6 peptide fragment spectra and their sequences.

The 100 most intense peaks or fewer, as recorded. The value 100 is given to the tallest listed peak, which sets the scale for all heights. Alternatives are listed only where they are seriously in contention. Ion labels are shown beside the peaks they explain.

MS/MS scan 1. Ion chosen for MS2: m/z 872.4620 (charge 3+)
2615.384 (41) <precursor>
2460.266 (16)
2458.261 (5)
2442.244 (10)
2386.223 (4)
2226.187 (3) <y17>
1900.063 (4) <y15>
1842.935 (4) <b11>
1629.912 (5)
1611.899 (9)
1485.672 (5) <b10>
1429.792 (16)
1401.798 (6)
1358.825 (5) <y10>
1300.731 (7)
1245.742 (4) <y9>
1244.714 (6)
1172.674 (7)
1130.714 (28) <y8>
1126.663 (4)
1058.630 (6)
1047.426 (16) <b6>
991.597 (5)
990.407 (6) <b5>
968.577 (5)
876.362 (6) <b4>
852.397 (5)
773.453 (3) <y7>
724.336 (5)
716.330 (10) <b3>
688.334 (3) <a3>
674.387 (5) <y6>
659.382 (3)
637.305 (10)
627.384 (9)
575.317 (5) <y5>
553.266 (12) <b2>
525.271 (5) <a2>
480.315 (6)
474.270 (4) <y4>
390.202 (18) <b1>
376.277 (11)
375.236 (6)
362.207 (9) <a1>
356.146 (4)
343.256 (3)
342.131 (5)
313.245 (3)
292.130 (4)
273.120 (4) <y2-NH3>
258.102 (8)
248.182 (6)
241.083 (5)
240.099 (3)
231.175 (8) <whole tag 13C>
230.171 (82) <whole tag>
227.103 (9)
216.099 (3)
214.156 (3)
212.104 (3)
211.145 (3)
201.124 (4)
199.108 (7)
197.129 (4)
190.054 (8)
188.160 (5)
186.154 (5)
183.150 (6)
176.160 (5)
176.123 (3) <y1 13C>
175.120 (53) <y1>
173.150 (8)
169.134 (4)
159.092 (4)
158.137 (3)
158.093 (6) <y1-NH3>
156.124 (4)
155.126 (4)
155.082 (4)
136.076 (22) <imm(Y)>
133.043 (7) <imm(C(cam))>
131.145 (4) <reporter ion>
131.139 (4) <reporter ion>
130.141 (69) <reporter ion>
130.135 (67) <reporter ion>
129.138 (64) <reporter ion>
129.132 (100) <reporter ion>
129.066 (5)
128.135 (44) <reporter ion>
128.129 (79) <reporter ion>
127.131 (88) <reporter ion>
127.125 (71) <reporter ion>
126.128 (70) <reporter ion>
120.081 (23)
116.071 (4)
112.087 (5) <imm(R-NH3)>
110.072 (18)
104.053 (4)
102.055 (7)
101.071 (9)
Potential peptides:
  [TMT6plex]-C[Carbamidomethyl]YYC[Carbamidomethyl]NGPILDK[TMT6plex]VVTALDR (0.99)
Calculated monoisotopic mass: 2614.3653 Da

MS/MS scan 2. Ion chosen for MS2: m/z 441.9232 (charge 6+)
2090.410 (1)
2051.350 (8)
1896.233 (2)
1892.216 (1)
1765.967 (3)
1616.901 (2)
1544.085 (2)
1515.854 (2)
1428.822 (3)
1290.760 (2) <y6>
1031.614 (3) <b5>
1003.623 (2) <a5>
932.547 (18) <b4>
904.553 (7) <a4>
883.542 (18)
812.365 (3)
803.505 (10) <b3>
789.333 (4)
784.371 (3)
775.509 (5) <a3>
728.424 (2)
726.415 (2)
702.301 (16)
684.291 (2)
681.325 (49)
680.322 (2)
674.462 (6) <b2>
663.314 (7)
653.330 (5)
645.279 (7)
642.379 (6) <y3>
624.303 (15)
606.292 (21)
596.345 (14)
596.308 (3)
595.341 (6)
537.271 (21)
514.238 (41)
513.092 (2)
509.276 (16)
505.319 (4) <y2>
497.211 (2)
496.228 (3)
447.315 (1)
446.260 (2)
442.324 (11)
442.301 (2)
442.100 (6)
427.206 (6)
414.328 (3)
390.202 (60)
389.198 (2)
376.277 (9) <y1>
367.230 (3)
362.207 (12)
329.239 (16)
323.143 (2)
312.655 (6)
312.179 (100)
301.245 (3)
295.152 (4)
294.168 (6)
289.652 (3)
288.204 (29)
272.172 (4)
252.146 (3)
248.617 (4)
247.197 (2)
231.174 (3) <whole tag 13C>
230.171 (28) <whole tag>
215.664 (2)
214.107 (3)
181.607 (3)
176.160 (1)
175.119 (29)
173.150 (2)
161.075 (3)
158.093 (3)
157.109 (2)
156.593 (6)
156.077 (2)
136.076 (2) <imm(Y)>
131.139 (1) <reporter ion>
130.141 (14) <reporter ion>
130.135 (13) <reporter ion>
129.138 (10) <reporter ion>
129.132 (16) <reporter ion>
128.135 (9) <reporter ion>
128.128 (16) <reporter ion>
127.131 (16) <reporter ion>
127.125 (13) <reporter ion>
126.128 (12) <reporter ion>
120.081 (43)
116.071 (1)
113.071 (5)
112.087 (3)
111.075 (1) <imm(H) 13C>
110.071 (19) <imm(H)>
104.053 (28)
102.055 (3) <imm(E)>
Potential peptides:
  [TMT6plex]-SK[TMT6plex]EEVTSHK[TMT6plex]YQHEK[TMT6plex] (0.90)
Calculated monoisotopic mass: 2645.4948 Da

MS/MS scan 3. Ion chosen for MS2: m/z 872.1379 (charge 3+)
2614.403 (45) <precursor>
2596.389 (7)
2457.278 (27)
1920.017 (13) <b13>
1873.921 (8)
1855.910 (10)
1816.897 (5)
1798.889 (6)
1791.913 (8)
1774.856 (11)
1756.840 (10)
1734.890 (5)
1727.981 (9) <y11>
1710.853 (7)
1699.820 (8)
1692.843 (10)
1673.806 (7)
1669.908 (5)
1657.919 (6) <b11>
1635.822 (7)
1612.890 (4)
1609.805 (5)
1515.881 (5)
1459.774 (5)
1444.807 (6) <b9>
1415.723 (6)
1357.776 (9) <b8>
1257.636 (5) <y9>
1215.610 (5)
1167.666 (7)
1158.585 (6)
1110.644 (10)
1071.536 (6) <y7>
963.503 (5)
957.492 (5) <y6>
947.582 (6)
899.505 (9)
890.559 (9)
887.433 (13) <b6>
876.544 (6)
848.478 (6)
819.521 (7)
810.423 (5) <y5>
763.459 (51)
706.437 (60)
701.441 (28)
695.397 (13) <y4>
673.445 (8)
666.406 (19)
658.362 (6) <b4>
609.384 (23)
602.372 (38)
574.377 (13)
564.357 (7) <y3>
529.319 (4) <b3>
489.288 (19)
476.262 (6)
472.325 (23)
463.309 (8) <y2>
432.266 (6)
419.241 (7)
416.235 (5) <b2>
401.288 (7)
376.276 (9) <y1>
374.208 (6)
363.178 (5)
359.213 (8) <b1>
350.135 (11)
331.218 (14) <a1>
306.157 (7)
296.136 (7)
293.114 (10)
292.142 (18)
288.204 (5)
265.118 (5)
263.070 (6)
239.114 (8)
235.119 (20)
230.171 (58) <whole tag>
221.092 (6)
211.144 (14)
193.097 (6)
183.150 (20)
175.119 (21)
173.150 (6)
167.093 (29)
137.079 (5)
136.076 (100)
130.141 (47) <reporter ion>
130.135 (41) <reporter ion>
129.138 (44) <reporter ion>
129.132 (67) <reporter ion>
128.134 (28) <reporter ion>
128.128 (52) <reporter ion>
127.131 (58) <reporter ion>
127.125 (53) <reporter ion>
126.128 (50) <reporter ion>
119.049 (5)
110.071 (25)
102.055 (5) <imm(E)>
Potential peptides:
  [TMT6plex]-EGLENDLK[TMT6plex]SVNFDMTSK[TMT6plex] (0.90)
Calculated monoisotopic mass: 2613.3929 Da

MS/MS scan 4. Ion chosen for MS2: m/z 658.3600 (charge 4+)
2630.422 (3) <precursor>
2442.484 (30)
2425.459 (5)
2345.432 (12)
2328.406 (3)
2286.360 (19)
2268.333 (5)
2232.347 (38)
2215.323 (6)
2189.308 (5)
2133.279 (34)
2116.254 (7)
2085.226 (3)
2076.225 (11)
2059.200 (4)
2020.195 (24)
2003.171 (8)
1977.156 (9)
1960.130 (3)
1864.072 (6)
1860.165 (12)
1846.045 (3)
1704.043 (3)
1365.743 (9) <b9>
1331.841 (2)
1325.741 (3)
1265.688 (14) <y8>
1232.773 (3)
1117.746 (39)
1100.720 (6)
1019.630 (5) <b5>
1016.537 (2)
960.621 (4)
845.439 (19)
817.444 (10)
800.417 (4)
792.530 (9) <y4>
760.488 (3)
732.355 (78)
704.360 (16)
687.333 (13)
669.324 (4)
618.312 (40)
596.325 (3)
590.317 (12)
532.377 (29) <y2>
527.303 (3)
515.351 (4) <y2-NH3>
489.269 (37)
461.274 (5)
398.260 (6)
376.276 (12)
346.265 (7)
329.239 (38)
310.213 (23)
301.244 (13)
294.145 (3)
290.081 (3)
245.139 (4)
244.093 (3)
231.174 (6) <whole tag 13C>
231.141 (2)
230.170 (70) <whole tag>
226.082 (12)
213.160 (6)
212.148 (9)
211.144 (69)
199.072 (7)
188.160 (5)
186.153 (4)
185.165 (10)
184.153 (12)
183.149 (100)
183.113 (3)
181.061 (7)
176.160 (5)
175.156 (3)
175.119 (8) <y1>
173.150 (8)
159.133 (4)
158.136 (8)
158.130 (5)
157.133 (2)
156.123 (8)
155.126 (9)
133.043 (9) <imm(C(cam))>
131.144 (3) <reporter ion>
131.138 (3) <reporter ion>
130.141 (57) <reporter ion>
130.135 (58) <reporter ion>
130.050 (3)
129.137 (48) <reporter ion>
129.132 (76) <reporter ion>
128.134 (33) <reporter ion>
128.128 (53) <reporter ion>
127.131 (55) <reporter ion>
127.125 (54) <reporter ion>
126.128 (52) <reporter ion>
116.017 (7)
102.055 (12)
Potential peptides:
  [TMT6plex]-FLK[TMT6plex]GDSSGDPC[Carbamidomethyl]TDLFK[TMT6plex]R (0.90)
Calculated monoisotopic mass: 2629.4143 Da

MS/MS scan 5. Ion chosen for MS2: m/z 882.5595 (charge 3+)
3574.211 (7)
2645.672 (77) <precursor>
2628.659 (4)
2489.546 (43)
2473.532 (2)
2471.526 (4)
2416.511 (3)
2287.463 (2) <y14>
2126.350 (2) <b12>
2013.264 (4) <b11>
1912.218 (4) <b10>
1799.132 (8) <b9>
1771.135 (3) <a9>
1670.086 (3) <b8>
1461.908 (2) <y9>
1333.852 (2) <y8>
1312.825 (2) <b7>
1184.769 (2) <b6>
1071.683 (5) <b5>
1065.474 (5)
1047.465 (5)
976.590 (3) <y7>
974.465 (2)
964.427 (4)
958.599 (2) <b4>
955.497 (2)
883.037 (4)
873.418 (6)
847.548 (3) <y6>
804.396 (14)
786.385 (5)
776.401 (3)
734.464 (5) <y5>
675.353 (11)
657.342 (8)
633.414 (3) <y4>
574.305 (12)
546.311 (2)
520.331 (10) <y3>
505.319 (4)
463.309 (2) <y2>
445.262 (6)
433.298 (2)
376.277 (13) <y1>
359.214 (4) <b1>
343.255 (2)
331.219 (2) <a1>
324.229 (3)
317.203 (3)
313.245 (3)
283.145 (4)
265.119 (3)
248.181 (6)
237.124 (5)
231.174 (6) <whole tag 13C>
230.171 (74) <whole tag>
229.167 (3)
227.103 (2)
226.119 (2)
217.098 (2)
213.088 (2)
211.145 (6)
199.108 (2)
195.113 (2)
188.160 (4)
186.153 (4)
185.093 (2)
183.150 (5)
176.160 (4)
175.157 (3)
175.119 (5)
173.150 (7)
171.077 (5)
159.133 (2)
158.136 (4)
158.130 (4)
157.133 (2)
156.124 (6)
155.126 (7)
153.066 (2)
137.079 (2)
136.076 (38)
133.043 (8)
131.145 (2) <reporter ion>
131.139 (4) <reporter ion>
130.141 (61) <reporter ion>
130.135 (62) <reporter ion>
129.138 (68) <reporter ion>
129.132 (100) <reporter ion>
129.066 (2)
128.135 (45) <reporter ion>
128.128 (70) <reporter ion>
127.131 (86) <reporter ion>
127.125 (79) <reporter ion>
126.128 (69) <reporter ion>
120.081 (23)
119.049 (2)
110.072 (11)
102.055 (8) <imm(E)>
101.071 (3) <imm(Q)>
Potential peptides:
  [TMT6plex]-ELK[TMT6plex]ELIQK[TMT6plex]ELTIGSK[TMT6plex] (0.90)
Calculated monoisotopic mass: 2644.6550 Da

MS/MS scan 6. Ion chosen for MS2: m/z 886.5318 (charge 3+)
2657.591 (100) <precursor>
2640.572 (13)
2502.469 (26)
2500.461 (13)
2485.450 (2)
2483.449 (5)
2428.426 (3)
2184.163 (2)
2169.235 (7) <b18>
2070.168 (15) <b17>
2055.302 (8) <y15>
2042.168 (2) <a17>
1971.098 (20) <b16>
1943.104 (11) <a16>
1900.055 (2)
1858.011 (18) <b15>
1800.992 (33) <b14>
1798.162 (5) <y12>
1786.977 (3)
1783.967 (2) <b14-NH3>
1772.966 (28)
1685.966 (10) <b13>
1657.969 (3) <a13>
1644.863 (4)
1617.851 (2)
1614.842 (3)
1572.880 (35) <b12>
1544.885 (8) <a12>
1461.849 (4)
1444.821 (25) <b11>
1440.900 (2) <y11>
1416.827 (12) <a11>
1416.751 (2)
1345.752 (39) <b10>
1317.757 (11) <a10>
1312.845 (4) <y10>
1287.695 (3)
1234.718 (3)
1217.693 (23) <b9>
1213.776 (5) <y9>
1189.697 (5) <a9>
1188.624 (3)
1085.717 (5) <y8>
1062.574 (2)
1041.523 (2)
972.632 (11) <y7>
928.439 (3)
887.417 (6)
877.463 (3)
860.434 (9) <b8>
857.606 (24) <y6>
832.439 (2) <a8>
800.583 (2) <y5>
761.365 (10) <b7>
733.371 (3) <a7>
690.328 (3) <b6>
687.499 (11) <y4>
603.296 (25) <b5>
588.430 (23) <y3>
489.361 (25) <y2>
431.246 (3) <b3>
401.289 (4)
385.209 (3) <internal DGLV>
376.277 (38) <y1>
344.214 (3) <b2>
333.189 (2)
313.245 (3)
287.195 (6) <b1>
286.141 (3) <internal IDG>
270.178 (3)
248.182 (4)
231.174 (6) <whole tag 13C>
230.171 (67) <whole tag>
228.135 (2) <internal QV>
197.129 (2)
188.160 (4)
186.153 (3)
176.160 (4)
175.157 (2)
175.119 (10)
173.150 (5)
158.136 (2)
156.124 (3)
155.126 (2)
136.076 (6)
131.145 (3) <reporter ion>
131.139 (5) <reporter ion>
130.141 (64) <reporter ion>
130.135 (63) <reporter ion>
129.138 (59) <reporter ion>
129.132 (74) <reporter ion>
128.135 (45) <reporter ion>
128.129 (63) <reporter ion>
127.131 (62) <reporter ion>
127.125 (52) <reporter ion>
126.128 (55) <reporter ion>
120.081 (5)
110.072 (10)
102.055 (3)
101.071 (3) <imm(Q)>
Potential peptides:
  [TMT6plex]-GGSGDSAVK[TMT6plex]QVQIDGLVVLK[TMT6plex] (0.99)
Calculated monoisotopic mass: 2656.5732 Da

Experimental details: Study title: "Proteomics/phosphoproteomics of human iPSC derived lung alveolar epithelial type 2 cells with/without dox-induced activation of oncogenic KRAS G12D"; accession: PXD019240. Sampled organism(s): Homo sapiens. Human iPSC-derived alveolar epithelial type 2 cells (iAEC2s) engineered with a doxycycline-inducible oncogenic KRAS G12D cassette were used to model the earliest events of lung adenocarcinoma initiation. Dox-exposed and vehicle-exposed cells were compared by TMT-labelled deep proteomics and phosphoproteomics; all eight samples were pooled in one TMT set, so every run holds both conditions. Enzymatic digestion was performed using trypsin. Instrument: Q Exactive HF-X. The peak lists were processed by MaxQuant, which moves fragments of known charge to their 1+ m/z.